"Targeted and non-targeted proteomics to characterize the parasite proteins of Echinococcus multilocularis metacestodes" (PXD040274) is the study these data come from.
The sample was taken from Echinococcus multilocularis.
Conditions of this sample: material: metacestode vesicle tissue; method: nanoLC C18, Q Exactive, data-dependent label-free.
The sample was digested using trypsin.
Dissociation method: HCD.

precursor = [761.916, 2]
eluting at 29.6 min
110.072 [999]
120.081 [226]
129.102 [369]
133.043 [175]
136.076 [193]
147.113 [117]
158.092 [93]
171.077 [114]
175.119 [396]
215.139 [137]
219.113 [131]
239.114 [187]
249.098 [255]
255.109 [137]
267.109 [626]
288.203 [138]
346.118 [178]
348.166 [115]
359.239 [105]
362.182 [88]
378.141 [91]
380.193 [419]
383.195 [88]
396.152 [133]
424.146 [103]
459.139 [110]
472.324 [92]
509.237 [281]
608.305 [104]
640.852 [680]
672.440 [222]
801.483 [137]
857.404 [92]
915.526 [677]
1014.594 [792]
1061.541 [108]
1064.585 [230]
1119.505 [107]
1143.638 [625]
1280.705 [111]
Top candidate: IEHEVNESILALR
Conf.: near certain, 99%
Formula: C66H111N19O22
Explained intensity: 74%
Backbone bonds with an ion: 10 of 12
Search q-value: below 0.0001
Protein: Ferritin (EmuJ_000382200, A0A068Y3H6)
Protein positions: 102-114
Species: Echinococcus multilocularis
Neutral mass: 1521.817 Da
Order not fixed by the main ion series: I1-E2, S8-I9
Annotated peaks:
110.07 immonium H
158.09 y1-NH3
175.12 y1
215.14 a2
239.11 internal EH-CO
249.10 internal EH-H2O
267.11 internal EH
288.20 y2
359.24 y3
362.18 b3-H2O
378.14 internal EHE-H2O
380.19 b3
396.15 internal EHE
472.32 y4
509.24 b4
608.31 b5
640.85 y11 2+
672.44 y6
801.48 y7
915.53 y8
1014.59 y9
1143.64 y10
1280.71 y11